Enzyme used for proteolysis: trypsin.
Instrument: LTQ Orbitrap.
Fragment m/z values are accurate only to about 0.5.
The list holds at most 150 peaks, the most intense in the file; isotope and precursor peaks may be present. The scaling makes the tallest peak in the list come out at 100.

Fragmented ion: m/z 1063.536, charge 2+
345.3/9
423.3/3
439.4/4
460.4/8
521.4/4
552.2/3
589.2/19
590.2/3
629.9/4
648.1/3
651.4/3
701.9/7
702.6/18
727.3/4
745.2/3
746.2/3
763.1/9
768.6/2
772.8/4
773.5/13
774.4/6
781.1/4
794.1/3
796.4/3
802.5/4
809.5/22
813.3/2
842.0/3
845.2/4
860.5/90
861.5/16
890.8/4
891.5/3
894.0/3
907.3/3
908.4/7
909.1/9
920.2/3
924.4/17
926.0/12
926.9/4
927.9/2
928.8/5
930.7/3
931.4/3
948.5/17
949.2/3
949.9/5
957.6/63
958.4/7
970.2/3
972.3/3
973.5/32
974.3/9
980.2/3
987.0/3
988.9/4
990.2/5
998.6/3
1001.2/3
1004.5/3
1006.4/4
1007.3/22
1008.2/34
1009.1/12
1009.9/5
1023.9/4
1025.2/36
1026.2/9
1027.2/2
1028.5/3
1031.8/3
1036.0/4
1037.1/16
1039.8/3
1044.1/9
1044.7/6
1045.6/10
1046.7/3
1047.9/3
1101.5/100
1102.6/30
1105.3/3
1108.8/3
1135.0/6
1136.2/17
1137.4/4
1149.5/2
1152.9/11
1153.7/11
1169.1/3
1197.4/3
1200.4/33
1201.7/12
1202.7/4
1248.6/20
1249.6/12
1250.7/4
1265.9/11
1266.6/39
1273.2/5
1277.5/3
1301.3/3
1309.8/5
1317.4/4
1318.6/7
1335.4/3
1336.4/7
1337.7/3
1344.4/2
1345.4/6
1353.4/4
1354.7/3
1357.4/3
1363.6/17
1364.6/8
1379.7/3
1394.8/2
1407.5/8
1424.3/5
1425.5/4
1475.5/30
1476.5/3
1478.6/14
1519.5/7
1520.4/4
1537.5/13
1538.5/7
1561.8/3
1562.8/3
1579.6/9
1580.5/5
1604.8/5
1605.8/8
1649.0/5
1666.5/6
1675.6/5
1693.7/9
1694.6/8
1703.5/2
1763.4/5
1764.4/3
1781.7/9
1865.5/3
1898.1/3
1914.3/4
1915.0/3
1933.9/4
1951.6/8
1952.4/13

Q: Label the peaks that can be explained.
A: [(345.3, "y3"), (460.4, "y4"), (589.2, "y5"), (702.6, "y6"), (773.5, "y7"), (860.5, "y8"), (973.5, "y9"), (1101.5, "y11"), (1200.4, "y12"), (1363.6, "y13"), (1478.6, "y14"), (1579.6, "y15"), (1693.7, "y16"), (957.6, "y18^2"), (648.1, "b6"), (763.1, "b7"), (1025.2, "b9"), (1266.6, "b12"), (1781.7, "b17"), (1561.8, "y15-H2O"), (1562.8, "y15-NH3"), (948.5, "y18-H2O^2"), (746.2, "b7-NH3"), (908.4, "b8-H2O"), (1007.3, "b9-H2O"), (1008.2, "b9-NH3"), (1248.6, "b12-H2O"), (1407.5, "b14-NH3"), (1933.9, "b19-H2O"), (590.2, "y5+i"), (774.4, "y7+i"), (861.5, "y8+i"), (974.3, "y9+i"), (1009.1, "b9-NH3+i"), (1026.2, "b9+i"), (1102.6, "y11+i"), (1364.6, "y13+i"), (1580.5, "y15+i"), (1694.6, "y16+i")]

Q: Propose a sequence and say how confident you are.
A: LVGYNTDYVGAISAIEDGIR
Probability: 99%